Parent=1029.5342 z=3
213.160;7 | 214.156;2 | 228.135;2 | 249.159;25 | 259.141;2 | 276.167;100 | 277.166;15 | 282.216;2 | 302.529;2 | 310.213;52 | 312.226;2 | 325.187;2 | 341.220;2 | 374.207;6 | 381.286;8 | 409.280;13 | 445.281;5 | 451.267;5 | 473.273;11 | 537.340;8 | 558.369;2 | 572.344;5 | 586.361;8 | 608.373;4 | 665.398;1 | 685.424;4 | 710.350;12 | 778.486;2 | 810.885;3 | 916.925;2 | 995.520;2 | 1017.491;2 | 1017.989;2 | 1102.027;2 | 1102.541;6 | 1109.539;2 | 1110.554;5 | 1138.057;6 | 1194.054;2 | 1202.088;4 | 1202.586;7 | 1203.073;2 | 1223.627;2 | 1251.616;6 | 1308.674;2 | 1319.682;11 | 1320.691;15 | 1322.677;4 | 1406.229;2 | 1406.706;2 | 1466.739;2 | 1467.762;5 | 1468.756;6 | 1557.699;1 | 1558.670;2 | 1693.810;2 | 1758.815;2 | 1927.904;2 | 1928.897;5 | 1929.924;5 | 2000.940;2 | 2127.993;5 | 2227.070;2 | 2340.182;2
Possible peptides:
- YLPVLVQAGLSLPDESYFRLDTFADTR (probable, 90%)
Modified residues: none
Theoretical neutral mass: 3085.5761 Da
Precursor mass error: +1.5 ppm
Share of listed intensity explained: 65%
Backbone bonds with an ion: 9 of 26
Observed mass: 3085.581 Da
Order not shown by the fragments: Y1-P3, Q7-A8, G9-L12, P13-D14, E15-D21, T22-D25, T26-R27
Assigned peaks: y2 276.17; y6 710.35; y13++ 810.89; y15++ 916.93; y19++ 1102.03; b3 374.21; b4 473.27; b5 586.36; b6 685.42; b25++ 1406.23; y10-H2O 1223.63; y16-H2O 1927.90; y16-NH3 1928.90; y18-H2O 2127.99; b2-H2O 259.14; a2 249.16; a4 445.28; internal VL 213.16; internal VQ 228.14; internal LPV 310.21; internal VLV 312.23; internal LVQ 341.22; internal PVLV 409.28; internal PVLVQ 537.34; internal PVLVQA 608.37

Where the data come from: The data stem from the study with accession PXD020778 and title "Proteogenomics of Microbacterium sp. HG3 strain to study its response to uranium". Organism: Microbacterium sp. Experimental condition: strain: HG3. The sample was digested using trypsin. Instrument = Q Exactive HF.